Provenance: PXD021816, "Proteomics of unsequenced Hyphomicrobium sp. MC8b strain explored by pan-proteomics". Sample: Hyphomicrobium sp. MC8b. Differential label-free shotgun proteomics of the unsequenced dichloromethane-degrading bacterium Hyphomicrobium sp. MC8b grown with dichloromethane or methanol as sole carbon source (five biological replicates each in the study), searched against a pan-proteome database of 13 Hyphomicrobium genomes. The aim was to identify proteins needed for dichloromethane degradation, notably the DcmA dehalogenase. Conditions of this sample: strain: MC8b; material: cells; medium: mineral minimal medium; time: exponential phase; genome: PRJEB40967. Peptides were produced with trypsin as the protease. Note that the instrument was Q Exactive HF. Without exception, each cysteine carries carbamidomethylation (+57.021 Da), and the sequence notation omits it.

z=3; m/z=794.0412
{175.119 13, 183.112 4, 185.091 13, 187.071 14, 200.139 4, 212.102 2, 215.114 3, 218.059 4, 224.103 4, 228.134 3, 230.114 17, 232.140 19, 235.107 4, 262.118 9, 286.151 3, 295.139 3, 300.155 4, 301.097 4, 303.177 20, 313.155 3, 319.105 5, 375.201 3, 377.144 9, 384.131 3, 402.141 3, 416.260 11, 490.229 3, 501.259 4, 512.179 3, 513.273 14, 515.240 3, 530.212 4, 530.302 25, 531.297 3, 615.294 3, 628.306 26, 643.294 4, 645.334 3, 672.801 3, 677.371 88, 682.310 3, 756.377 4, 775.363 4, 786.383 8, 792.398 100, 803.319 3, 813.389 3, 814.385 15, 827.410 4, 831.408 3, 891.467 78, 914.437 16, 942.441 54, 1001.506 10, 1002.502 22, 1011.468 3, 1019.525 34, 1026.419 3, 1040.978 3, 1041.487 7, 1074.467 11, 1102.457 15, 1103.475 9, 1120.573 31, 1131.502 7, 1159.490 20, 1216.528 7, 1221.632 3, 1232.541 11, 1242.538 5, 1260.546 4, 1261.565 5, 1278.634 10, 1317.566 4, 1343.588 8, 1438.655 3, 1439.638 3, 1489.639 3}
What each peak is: y1+ (175.119), y2+ (232.140), y3+ (303.177), y4+ (416.260), y5+ (530.302), y6+ (677.371), y7+ (792.398), y8+ (891.467), y9+ (1019.525), y10+ (1120.573), y11+ (1221.632), y12+ (1278.634), y13+ (1438.655), y18++ (1040.978), b2+ (187.071), b3+ (300.155), b5+ (513.273), b6+ (628.306), b7+ (814.385), b8+ (942.441), b9+ (1102.457), b10+ (1159.490), b11+ (1260.546), b13+ (1489.639), y2-NH3+ (215.114), y3-NH3+ (286.151), y7-NH3+ (775.363), y9-H2O+ (1001.506), y9-NH3+ (1002.502), y9-H2O++ (501.259), b11-H2O+ (1242.538), b12-H2O+ (1343.588), a7+ (786.383), a10+ (1131.502), a11+ (1232.541), internal QV-CO (200.139), internal TQ-H2O (212.102), internal CG (218.059), internal QV (228.134), internal TQ (230.114), internal FN (262.118), internal CGT-H2O (301.097), internal CGT (319.105), internal FNL (375.201), internal DFN (377.144), internal QVDF (490.229), y18++ isotope (1041.487)
Ranked matches:
1. DAIGRDWQCGTTQVDFNLAGR: 0.99
Share of listed intensity explained: 84% | Backbone bonds with an ion: 18 of 20 | Neutral mass: 2379.102 Da | Order taken from the database: D1-A2, G4-R5